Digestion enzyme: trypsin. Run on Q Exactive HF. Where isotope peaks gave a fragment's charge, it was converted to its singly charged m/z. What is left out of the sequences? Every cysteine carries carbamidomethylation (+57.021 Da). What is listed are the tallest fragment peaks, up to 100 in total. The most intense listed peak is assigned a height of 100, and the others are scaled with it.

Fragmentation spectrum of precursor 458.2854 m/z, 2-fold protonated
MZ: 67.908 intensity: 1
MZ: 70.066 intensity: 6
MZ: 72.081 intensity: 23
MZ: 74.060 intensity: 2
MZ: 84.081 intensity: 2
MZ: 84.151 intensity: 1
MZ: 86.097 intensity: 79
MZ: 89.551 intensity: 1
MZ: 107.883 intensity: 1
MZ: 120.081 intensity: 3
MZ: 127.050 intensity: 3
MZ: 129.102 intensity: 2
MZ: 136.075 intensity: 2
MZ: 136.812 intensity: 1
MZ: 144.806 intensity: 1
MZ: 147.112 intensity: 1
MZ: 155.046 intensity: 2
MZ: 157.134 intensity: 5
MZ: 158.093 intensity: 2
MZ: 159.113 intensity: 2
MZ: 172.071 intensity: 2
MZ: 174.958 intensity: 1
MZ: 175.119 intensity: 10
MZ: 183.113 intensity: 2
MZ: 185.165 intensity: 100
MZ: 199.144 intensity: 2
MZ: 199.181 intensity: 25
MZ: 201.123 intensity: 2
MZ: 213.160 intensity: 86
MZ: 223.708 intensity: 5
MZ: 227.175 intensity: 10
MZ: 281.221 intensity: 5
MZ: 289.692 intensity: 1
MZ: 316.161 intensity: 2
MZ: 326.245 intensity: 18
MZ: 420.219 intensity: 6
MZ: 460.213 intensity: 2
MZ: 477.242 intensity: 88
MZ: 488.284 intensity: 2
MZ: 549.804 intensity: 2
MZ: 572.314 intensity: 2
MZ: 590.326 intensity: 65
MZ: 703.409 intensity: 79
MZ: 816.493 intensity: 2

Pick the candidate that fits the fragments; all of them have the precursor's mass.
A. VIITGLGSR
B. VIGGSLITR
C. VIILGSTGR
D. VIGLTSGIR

C, i.e. VIILGSTGR. Matched b and y ions by option: 6 for A, 4 for B, 8 for C and 4 for D.

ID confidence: confident
Ion assignments: 72.081 -> imm V, 74.060 -> imm T, 86.097 -> imm L/I, 158.093 -> y1-NH3, 175.119 -> y1, 185.165 -> a2, 199.181 -> int II-CO, 213.160 -> b2, 227.175 -> int II, 316.161 -> y3-NH3, 326.245 -> b3, 420.219 -> y4, 460.213 -> y5-NH3, 477.242 -> y5, 572.314 -> y6-H2O, 590.326 -> y6, 703.409 -> y7, 816.493 -> y8